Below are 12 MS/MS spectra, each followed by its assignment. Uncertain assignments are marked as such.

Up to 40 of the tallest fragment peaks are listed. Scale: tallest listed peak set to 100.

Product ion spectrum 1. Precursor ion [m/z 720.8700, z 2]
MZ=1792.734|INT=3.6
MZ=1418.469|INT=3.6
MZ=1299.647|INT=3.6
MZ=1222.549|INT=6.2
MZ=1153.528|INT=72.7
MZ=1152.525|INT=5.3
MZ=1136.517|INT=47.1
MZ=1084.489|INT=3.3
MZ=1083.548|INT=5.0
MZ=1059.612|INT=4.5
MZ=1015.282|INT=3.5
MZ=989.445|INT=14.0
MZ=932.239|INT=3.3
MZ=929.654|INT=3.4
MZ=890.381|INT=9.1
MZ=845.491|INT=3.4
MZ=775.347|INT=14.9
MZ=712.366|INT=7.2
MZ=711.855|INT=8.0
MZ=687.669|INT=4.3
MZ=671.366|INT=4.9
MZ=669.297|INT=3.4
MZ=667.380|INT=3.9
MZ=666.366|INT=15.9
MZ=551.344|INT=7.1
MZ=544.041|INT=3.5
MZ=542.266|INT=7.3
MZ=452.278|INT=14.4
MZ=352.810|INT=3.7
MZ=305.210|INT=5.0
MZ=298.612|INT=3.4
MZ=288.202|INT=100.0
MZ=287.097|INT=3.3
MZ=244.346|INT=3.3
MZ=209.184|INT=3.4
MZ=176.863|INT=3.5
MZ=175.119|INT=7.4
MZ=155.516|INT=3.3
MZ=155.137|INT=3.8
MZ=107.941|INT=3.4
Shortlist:
* [+304.2054]-FVDNEEDLR - 90%
Elemental formula: C55[13C]7H97N16[15N]O22
Bonds covered: 5 of 8
Annotated peaks: 175.119 y1; 288.202 y2; 305.210 whole tag; 452.278 b1; 551.344 b2; 666.366 b3; 711.855 parent-H2O^2; 775.347 y6; 890.381 y7; 989.445 y8; 1136.517 b7-NH3; 1153.528 b7

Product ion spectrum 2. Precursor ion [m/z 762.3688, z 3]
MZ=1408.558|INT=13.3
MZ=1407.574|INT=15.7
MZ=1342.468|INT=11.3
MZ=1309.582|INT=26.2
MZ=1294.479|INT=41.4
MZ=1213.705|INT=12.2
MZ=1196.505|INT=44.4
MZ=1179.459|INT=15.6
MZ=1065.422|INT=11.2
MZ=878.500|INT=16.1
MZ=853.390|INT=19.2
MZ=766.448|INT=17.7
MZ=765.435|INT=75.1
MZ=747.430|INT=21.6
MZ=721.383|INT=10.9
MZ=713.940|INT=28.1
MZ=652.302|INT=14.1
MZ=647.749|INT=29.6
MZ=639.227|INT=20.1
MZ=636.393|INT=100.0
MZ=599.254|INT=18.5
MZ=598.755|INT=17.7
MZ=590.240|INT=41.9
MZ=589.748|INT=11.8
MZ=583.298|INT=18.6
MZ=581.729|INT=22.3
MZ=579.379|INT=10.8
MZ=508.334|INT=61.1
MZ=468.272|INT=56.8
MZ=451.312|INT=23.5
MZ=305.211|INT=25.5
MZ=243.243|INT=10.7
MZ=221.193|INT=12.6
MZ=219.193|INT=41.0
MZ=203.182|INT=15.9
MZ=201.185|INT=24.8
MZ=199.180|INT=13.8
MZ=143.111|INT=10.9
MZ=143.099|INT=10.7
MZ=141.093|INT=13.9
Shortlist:
* [+304.2054]-YDS[+79.9663]SNNNDLIEGAGK[+304.2054] - 50%
* [+304.2054]-YDSS[+79.9663]NNNDLIEGAGK[+304.2054] - 50%
Annotated peaks for the first candidate: 305.211 whole tag; 451.312 y1; 468.272 b1; 508.334 y2; 579.379 y3; 583.298 b2; 636.393 y4; 747.430 y5-H2O; 765.435 y5; 853.390 b5-H3PO4; 1065.422 b6; 1179.459 b7; 1196.505 b8-H3PO4; 1294.479 b8; 1309.582 b9-H3PO4; 1407.574 b9

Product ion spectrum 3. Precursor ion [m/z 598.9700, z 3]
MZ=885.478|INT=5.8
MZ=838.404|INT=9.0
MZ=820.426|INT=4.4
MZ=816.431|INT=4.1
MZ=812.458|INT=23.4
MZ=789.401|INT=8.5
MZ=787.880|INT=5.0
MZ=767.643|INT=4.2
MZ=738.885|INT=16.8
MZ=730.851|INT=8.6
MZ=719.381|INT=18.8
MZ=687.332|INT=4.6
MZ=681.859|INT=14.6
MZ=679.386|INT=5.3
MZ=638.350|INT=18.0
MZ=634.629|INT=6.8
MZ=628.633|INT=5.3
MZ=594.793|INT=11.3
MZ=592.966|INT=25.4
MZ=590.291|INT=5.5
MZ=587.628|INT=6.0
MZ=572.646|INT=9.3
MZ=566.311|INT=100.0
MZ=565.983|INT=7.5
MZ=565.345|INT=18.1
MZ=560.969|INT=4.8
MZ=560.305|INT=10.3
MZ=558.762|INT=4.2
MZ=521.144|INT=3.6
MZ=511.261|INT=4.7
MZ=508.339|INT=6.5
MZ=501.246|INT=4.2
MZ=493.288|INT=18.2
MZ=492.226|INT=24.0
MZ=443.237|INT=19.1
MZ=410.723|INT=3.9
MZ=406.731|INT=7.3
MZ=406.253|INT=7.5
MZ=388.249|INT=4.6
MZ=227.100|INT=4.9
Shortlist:
* [+304.2054]-TATTHS[+79.9663]PGSTVPVR - 90%
Elemental formula: C66[13C]7H124N22[15N]O27P
Bonds covered: 3 of 13
Annotated peaks: 406.253 b1; 406.731 y8^2; 443.237 b6-H3PO4^2; 492.226 b6^2; 558.762 y10^2; 566.311 parent-H3PO4^3; 592.966 parent-H2O^3; 679.386 b4; 812.458 y8; 885.478 b6-H3PO4

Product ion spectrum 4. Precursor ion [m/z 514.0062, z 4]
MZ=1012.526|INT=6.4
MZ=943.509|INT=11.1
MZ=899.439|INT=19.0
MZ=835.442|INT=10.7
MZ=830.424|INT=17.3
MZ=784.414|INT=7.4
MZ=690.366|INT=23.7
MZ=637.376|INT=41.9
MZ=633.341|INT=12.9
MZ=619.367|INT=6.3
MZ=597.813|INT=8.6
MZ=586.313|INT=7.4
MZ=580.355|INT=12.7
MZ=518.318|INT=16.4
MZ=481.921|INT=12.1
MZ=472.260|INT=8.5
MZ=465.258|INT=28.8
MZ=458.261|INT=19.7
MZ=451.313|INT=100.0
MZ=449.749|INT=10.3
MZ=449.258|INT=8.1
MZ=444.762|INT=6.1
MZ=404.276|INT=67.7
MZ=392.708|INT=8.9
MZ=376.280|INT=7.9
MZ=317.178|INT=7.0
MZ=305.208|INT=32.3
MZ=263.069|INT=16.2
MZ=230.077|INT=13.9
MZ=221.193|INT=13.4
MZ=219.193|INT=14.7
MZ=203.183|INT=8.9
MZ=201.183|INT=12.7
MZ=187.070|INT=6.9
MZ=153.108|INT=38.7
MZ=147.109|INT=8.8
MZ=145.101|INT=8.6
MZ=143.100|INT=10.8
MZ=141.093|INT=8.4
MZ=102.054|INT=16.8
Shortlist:
* [+304.2054]-VNDGAS[+79.9663]LLDM[+15.9949]GEK[+304.2054] - 99%
Elemental formula: C69[13C]14H142N21[15N]2O32PS
Bonds covered: 10 of 12
Annotated peaks: 102.054 E immonium; 187.070 GE internal; 230.077 ND internal; 263.069 DM[+15.9949] internal; 305.208 whole tag; 376.280 a1; 392.708 y4^2; 404.276 b1; 451.313 y1; 518.318 b2; 580.355 y2; 597.813 y8-H3PO4^2; 619.367 y3-H2O; 633.341 b3; 637.376 y3; 690.366 b4; 784.414 y4; 830.424 b6-H3PO4; 835.442 y5-CH4SO; 899.439 y5; 943.509 b7-H3PO4; 1012.526 y6

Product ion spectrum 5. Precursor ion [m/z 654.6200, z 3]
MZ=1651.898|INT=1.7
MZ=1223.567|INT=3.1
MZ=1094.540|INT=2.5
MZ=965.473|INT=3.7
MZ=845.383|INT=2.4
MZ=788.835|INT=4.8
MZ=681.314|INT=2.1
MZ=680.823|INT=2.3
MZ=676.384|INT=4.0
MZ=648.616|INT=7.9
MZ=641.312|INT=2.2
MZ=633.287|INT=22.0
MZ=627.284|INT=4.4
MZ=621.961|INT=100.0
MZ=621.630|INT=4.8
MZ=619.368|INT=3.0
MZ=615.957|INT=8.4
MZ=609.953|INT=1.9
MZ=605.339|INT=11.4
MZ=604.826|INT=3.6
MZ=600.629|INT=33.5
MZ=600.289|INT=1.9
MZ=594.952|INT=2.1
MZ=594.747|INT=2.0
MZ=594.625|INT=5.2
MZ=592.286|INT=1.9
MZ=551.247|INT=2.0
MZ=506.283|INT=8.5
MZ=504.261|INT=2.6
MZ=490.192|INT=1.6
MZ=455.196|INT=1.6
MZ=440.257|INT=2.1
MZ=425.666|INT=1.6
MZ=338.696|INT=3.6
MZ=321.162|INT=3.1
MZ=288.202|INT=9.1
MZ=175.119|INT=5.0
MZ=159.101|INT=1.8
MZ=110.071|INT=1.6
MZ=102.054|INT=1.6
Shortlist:
* [+304.2054]-SNIGSSDEEHM[+15.9949]S[+79.9663]LR - 99%
Elemental formula: C68[13C]7H125N23[15N]O33PS
Bonds covered: 10 of 13
Annotated peaks: 102.054 E immonium; 110.071 H immonium; 175.119 y1; 288.202 y2; 321.162 y5-H3PO4^2; 425.666 y6-H2O^2; 455.196 y3; 490.192 y7-H2O^2; 504.261 y4-H3PO4; 506.283 b2; 594.747 y10-H3PO4^2; 619.368 b3; 621.961 parent-H3PO4^3; 633.287 parent-CH4SO^3; 641.312 y5-H3PO4; 648.616 parent-H2O^3; 676.384 b4; 680.823 b10^2; 788.835 b12-H3PO4^2; 845.383 b13-H3PO4^2; 965.473 b7; 1094.540 b8; 1223.567 b9

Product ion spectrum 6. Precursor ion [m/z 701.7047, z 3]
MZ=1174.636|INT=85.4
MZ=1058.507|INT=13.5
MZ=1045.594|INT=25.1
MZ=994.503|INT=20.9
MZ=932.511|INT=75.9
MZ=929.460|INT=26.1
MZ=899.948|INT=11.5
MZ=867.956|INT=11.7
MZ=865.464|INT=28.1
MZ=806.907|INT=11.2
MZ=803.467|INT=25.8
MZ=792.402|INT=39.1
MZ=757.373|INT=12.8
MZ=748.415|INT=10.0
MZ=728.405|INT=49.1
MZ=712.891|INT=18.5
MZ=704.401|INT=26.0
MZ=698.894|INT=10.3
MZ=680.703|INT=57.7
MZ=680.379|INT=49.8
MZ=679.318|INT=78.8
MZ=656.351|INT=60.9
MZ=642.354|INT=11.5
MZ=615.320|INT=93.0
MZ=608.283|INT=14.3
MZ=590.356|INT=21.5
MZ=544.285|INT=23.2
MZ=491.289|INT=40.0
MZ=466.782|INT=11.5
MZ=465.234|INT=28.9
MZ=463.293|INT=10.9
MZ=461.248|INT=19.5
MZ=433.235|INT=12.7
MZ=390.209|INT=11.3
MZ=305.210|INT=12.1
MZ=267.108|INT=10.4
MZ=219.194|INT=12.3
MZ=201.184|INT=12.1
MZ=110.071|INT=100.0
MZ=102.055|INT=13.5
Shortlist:
* [+304.2054]-WVGGVEIEHIAM[+15.9949]ATGGR - 99%
Elemental formula: C85[13C]7H147N26[15N]O27S
Bonds covered: 12 of 16
Annotated peaks: 102.055 E immonium; 110.071 H immonium; 267.108 EH internal; 305.210 whole tag; 390.209 y4; 433.235 y9-CH4SO^2; 461.248 y5; 463.293 a1; 465.234 y9^2; 491.289 b1; 544.285 y6-CH4SO; 590.356 b2; 608.283 y6; 615.320 y7-CH4SO; 656.351 b9^2; 679.318 y7; 704.401 b4; 712.891 b10^2; 728.405 y8-CH4SO; 748.415 b11^2; 757.373 y15^2; 792.402 y8; 803.467 b5; 806.907 y16^2; 865.464 y9-CH4SO; 929.460 y9; 932.511 b6; 994.503 y10-CH4SO; 1045.594 b7; 1058.507 y10; 1174.636 b8

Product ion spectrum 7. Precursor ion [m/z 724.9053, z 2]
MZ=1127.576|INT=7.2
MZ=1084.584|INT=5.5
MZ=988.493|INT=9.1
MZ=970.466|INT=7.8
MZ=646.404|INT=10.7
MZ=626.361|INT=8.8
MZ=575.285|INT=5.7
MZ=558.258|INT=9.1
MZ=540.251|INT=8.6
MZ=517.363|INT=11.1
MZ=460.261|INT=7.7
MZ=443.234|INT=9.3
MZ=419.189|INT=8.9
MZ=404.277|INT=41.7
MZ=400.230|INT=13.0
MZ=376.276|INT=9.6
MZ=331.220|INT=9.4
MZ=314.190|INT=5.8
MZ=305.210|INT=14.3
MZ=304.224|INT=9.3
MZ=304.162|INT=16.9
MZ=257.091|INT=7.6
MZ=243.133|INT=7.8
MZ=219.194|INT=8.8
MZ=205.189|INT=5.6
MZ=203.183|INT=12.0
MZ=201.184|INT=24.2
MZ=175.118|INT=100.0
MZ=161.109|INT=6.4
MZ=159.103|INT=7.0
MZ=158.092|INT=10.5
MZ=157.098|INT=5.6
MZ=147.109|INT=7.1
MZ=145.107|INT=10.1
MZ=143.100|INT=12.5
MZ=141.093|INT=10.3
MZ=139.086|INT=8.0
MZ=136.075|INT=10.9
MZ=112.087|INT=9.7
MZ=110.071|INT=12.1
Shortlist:
* [+304.2054]-VIEIDDERR - 99%
Elemental formula: C54[13C]7H105N18[15N]O21
Bonds covered: 7 of 8
Annotated peaks: 112.087 R-NH3 immonium; 158.092 y1-NH3; 175.118 y1; 243.133 IE internal; 305.210 whole tag; 314.190 y2-NH3; 331.220 y2; 404.277 b1; 443.234 y3-NH3; 460.261 y3; 517.363 b2; 558.258 y4-NH3; 575.285 y4; 646.404 b3

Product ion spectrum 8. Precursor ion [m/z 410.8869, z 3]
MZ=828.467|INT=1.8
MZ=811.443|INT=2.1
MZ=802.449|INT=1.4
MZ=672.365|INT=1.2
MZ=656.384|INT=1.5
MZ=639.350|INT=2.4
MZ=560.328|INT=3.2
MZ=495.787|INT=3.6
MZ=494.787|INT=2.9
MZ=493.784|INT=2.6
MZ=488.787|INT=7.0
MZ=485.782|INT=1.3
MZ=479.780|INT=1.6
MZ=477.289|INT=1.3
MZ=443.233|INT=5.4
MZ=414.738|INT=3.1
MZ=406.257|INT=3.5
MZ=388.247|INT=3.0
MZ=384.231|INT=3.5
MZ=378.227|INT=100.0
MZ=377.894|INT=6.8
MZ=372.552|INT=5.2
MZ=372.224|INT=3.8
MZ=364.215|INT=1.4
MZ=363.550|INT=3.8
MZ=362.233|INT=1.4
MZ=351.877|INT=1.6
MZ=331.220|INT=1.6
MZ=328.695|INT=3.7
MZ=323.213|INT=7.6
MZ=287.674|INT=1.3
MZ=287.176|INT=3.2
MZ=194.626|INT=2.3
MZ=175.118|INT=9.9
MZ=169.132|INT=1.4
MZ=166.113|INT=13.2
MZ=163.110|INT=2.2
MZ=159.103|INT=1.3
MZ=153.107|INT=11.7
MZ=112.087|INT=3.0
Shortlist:
* [+304.2054]-TAT[+79.9663]LERR - 98%
Elemental formula: C41[13C]7H88N16[15N]O18P
Bonds covered: 5 of 6
Annotated peaks: 112.087 R-NH3 immonium; 166.113 y2^2; 175.118 y1; 287.176 y4^2; 328.695 y5-H3PO4^2; 331.220 y2; 364.215 y6-H3PO4^2; 378.227 parent-H3PO4^3; 406.257 b1; 443.233 y3-NH3; 477.289 b2; 479.780 b6-H3PO4^2; 560.328 b3-H3PO4; 656.384 y5-H3PO4; 802.449 b5-H3PO4

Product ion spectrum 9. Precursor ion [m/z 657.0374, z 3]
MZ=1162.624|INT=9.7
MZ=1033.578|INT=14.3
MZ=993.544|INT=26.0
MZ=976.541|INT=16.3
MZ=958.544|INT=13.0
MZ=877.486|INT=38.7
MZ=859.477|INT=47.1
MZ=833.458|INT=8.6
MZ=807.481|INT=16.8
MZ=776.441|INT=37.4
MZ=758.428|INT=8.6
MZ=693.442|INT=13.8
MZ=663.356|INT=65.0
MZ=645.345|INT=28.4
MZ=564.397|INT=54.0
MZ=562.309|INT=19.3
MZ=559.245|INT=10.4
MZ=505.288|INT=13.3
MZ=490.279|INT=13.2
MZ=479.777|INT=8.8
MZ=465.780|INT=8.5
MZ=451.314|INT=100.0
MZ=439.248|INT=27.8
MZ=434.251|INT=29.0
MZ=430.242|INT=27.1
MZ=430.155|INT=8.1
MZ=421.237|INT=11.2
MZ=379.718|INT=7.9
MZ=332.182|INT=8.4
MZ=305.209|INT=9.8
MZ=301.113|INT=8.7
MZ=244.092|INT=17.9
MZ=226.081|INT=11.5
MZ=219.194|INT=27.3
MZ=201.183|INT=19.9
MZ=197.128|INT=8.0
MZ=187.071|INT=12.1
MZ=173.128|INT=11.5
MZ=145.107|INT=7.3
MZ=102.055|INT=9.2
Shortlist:
* [+304.2054]-EAGTITVGENEIK[+304.2054] - 99%
Elemental formula: C71[13C]14H145N21[15N]2O29
Bonds covered: 12 of 12
Annotated peaks: 102.055 E immonium; 187.071 GE internal; 226.081 EN-H2O internal; 244.092 EN internal; 301.113 GEN internal; 305.209 whole tag; 430.155 GENE internal; 434.251 b1; 451.314 y1; 505.288 b2; 562.309 b3; 564.397 y2; 645.345 b4-H2O; 663.356 b4; 693.442 y3; 758.428 b5-H2O; 776.441 b5; 807.481 y4; 859.477 b6-H2O; 877.486 b6; 958.544 b7-H2O; 993.544 y6; 1033.578 b8; 1162.624 b9

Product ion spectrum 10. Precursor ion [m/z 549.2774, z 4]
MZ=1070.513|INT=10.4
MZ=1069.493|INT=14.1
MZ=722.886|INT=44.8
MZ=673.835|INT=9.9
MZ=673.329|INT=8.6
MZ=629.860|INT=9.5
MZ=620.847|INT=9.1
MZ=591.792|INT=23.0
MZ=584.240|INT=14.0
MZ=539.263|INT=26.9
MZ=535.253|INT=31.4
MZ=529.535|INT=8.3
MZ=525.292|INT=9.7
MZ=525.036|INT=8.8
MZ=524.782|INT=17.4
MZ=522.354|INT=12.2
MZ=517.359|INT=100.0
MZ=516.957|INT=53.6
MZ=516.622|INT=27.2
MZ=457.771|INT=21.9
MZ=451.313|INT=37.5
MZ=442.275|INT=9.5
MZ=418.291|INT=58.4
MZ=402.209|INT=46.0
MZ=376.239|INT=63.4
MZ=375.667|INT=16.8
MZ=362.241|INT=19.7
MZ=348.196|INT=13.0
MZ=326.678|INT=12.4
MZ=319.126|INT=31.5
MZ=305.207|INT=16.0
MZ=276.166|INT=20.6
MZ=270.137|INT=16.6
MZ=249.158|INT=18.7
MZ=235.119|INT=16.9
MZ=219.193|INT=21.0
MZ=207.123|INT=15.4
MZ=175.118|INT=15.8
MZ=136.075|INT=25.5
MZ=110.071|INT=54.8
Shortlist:
* [+304.2054]-LVPHYISGSADLHGS[+79.9663]TR - 95%
Elemental formula: C86[13C]7H149N27[15N]O31P
Bonds covered: 10 of 16
Annotated peaks: 110.071 H immonium; 136.075 Y immonium; 175.118 y1; 207.123 PH-CO internal; 235.119 PH internal; 270.137 y5-H3PO4^2; 276.166 y2; 319.126 y5^2; 326.678 y6-H3PO4^2; 375.667 y6^2; 376.239 b4^2; 402.209 y4-H3PO4; 418.291 b1; 457.771 b5^2; 517.359 b2; 524.782 parent-H3PO4^4; 525.036 parent-H3PO4^4 13C; 525.292 parent-H3PO4^4 13C2; 535.253 y11-H3PO4^2; 539.263 y5-H3PO4; 584.240 y11^2; 591.792 y12-H3PO4^2; 620.847 b9-H2O^2; 629.860 b9^2; 673.329 y13-H3PO4^2; 673.835 y13-H3PO4^2 13C; 722.886 b11^2; 1069.493 y11-H3PO4

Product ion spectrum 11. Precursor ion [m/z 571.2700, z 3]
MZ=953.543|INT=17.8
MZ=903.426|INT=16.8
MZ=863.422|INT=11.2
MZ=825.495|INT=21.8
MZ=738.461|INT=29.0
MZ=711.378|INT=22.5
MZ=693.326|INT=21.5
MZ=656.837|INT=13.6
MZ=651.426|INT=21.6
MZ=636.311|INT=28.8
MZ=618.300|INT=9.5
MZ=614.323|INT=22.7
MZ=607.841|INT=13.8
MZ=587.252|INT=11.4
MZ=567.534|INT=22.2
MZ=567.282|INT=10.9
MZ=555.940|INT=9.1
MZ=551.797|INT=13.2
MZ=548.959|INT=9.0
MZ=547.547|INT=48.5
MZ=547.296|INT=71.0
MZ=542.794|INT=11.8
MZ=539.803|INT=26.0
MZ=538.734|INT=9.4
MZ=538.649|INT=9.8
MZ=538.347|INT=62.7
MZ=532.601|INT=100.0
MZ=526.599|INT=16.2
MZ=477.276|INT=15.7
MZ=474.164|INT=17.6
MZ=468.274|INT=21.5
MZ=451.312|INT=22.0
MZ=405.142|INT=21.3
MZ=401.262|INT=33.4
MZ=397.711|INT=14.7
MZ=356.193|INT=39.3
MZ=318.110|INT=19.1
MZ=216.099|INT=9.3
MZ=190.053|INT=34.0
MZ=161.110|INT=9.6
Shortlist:
* [+304.2054]-EDSPST[+79.9663]PPEVNR - 70%
* [+304.2054]-EDSPS[+79.9663]TPPEVNR - 20%
Annotated peaks for the first candidate: 356.193 y6^2; 397.711 y7-H3PO4^2; 538.734 y9^2; 614.323 y5; 618.300 b3-H2O; 636.311 b3; 711.378 y6; 903.426 b6-H3PO4

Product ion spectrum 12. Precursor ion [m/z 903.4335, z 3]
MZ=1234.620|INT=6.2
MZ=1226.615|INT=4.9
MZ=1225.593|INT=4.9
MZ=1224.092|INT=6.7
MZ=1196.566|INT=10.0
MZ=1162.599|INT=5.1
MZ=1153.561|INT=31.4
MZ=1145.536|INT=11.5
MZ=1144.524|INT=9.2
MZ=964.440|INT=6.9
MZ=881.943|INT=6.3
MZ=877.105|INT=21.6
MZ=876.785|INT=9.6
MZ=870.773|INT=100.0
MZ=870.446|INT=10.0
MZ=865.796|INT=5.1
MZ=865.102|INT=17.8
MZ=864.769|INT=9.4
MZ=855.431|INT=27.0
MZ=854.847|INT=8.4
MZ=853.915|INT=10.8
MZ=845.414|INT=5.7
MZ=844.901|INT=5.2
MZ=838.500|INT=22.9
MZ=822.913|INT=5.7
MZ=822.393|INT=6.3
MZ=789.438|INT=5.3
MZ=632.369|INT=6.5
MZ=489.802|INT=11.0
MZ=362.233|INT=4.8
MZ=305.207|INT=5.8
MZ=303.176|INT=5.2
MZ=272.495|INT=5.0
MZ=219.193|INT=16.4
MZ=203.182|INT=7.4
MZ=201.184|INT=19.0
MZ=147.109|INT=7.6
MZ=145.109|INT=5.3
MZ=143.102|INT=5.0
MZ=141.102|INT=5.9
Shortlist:
* [+304.2054]-GTEQEDS[+79.9663]QGEAVDRGNLSK[+304.2054] - 80%
* something unlisted - 20%
Annotated peaks: 362.233 b1; 489.802 y6^2; 632.369 y9^2; 789.438 y12^2; 870.773 parent-H3PO4^3; 964.440 b6

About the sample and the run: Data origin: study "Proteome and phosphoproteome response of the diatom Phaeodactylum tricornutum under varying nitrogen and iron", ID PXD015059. Organism: Phaeodactylum tricornutum. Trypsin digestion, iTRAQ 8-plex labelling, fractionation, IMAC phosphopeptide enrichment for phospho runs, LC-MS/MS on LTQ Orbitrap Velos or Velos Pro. The protease used was trypsin. Measured on LTQ Orbitrap Velos.